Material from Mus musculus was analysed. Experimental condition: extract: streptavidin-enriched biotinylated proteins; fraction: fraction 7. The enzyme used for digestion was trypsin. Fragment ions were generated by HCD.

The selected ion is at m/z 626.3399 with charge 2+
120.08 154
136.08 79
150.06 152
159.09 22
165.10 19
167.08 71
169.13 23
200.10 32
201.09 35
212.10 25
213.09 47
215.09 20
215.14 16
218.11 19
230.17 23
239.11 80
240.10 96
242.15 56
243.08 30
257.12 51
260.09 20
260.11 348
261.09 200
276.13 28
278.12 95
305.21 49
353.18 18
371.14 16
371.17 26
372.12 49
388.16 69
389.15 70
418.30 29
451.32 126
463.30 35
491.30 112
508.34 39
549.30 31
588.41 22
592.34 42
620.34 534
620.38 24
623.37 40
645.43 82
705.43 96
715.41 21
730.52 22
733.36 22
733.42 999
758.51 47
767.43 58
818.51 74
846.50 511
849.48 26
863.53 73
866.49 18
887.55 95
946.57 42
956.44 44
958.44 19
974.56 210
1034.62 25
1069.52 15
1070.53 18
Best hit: [TMTpro]-WELLQQM - 99%
Mods: a TMTpro tag on the N-terminus
Precursor mass error: -0.1 ppm
Bond coverage: 6 of 6
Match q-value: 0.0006
From protein: Keratin, type II cytoskeletal 2 epidermal (KRT2, P35908)
Location: 210-216
Protein's organism: Homo sapiens
Stretches of unproven order: none
Explained peaks: 150.06 is y1, 159.09 is immonium W, 242.15 is internal LQ, 257.12 is internal QQ, 260.11 is y2-H2O, 261.09 is y2-NH3, 278.12 is y2, 305.21 is tag ion, 388.16 is y3-H2O, 389.15 is y3-NH3, 463.30 is a1, 491.30 is b1, 592.34 is a2, 620.34 is b2, 705.43 is a3, 715.41 is b3-H2O, 733.42 is b3, 818.51 is a4, 846.50 is b4, 946.57 is a5, 974.56 is b5